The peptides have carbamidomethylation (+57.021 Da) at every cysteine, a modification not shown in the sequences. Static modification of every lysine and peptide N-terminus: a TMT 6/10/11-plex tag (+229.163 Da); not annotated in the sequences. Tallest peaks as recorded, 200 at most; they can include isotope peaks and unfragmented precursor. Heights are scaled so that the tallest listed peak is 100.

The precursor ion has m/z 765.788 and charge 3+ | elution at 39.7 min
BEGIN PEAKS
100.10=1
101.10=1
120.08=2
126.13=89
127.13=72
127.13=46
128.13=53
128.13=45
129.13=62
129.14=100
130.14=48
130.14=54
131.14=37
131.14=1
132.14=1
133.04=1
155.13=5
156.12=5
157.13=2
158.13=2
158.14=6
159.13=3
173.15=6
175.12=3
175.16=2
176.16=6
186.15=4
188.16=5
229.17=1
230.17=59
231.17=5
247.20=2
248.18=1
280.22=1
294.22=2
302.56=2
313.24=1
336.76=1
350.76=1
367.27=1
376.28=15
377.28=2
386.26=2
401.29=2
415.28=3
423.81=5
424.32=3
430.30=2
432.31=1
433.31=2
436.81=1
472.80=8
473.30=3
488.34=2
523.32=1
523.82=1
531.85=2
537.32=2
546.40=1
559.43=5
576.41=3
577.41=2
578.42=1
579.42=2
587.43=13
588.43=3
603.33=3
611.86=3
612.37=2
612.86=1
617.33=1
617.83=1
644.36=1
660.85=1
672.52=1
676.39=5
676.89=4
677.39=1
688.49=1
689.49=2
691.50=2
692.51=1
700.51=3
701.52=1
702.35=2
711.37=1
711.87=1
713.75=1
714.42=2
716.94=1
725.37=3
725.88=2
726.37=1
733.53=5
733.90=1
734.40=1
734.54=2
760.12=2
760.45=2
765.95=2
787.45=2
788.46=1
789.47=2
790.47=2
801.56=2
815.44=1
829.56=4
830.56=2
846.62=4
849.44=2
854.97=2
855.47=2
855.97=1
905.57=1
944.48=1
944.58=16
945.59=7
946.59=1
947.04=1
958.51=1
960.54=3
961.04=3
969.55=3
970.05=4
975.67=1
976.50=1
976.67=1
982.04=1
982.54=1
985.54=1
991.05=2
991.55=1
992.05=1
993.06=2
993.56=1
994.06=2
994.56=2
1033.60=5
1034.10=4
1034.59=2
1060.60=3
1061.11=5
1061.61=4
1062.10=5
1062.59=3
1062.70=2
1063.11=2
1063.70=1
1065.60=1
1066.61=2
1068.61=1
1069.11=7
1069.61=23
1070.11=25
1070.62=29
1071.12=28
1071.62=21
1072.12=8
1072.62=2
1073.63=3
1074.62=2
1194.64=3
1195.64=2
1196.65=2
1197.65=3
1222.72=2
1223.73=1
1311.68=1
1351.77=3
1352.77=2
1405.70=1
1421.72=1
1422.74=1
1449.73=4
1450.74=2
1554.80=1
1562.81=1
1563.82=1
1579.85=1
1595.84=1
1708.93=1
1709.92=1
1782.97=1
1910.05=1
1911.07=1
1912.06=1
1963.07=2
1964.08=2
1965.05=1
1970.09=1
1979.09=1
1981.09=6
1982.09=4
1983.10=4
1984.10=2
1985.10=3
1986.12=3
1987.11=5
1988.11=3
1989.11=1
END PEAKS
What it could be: {"KLEDECSELKK": "99%"}
Modified residues: only the fixed ones
Matched intensity: 70%
Backbone bonds with an ion: 10 of 10
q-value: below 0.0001
Order taken from the database: none
Matched peaks: reporter ion (126.13), reporter ion (127.13), reporter ion (127.13), reporter ion (128.13), reporter ion (128.13), reporter ion (129.13), reporter ion (129.14), reporter ion (130.14), reporter ion (130.14), reporter ion (131.14), reporter ion (131.14), reporter ion iso1 (132.14), C(cam) immonium (133.04), tag ion (230.17), tag ion iso1 (231.17), b1++ (294.22), b2++ (350.76), y2++ (367.27), y1 (376.28), y1 iso1 (377.28), b3++ (415.28), y3++ (423.81), y3++ iso1 (424.32), b4++ (472.80), b4++ iso1 (473.30), y4++ (488.34), y5++ (531.85), b5++ (537.32), a1 (559.43), b1 (587.43), b1 iso1 (588.43), y6++ (611.86), y6++ iso1 (612.37), y6++ iso2 (612.86), b6++ (617.33), b6++ iso1 (617.83), b7++ (660.85), a2 (672.52), y7++ (676.39), y7++ iso1 (676.89), y7++ iso2 (677.39), b2 (700.51), b2 iso1 (701.52), b8++ (725.37), b8++ iso1 (725.88), b8++ iso2 (726.37), y2 (733.53), y8++ (733.90), y8++ iso1 (734.40), y2 iso1 (734.54), precursor-NH3+++ (760.12), precursor-NH3+++ iso1 (760.45), a3 (801.56), b3 (829.56), b3 iso1 (830.56), y3 (846.62), y10++ (854.97), y10++ iso1 (855.47), y10++ iso2 (855.97), b4 (944.58), b4 iso1 (945.59), b4 iso2 (946.59), b10++ (960.54), b10++ iso1 (961.04), y4 (975.67), y4 iso1 (976.67), y5 (1062.70), y5 iso1 (1063.70), b5 (1073.63), b5 iso1 (1074.62), y6 (1222.72), y6 iso1 (1223.73), y7 (1351.77), y7 iso1 (1352.77), b8 (1449.73), b8 iso1 (1450.74), b9 (1562.81), b9 iso1 (1563.82), y9 (1595.84), y10 (1708.93), y10 iso1 (1709.92)

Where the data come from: The biological source of the sample is Mus musculus. Sample details: material: skeletal muscle. Protein cleavage by trypsin. The experiment used Q Exactive HF as its mass spectrometer.